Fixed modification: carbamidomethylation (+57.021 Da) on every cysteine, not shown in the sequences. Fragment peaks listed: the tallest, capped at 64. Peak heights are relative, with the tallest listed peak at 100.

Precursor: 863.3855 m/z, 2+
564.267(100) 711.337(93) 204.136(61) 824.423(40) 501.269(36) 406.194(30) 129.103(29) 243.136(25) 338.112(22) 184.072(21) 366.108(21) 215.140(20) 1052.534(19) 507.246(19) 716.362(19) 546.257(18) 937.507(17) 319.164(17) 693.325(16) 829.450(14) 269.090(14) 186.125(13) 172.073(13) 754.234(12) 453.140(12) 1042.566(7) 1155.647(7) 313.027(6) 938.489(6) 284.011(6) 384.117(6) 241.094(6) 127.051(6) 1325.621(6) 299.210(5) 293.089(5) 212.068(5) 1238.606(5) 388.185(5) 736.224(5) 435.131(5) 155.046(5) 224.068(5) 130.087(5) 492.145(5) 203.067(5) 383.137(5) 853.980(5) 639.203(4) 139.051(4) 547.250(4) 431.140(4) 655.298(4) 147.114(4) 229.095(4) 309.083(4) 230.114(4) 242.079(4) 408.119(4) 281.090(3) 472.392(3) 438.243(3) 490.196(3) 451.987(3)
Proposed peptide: GNGGDSGEDLLFGTSDGK (99%)
Calculated monoisotopic mass: 1724.7489 Da; Matched intensity: 63%; Bond coverage: 14 of 17; Taxon: Homo sapiens; Order taken from the database: G1-N2, G4-D5, G7-E8
Fragment ions: 129.103 y1-H2O, 130.087 y1-NH3, 147.114 y1, 155.046 b2-NH3, 172.073 b2, 186.125 y2-H2O, 203.067 internal DS, 204.136 y2, 212.068 b3-NH3, 229.095 b3, 269.090 b4-NH3, 319.164 y3, 383.137 b5-H2O, 384.117 b5-NH3, 388.185 y4-H2O, 406.194 y4, 507.246 y5, 546.257 y6-H2O, 564.267 y6, 693.325 y7-H2O, 711.337 y7, 824.423 y8, 937.507 y9, 1052.534 y10, 1238.606 y12, 1325.621 y13

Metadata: Organism of origin: Homo sapiens. The data were collected using HCD fragmentation.